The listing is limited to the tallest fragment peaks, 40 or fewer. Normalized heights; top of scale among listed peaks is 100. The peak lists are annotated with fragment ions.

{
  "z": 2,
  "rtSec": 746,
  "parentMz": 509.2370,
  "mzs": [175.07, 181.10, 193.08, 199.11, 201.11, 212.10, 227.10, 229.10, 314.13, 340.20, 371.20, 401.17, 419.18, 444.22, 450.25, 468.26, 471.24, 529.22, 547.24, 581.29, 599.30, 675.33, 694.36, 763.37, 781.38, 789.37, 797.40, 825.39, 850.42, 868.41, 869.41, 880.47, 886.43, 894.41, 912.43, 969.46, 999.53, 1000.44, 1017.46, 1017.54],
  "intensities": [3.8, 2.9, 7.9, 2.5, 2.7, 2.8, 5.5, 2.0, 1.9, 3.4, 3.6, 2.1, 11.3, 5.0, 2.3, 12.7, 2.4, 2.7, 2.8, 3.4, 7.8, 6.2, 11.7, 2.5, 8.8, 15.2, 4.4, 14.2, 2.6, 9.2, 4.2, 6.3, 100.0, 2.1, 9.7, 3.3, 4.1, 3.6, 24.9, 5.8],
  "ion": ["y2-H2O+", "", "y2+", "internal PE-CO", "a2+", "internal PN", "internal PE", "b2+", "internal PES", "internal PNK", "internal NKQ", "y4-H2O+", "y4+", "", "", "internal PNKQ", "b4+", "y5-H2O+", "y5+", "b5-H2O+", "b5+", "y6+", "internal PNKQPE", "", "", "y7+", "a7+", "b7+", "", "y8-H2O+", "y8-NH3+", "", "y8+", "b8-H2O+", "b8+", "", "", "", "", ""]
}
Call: MPNKQPESS
Chance of being right: 0.99
Calculated monoisotopic mass: 1016.4597 Da | Precursor error: -0.2 ppm | Protein: Proton-coupled zinc antiporter SLC30A1 (SLC30A1, Q9Y6M5) | Location: 498-506 | Precursor neutral mass: 1016.459 Da | Order taken from the database: P6-E7

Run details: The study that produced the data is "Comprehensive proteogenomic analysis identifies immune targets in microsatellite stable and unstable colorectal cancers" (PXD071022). Derived from Homo sapiens. Experimental condition: material: primary tumor tissue (colon); clinical group: colorectal adenocarcinoma; extract: HLA class I peptides (W6/32 immunoprecipitation). Proteolytic digestion was not part of the sample preparation. Spectra from Orbitrap Ascend.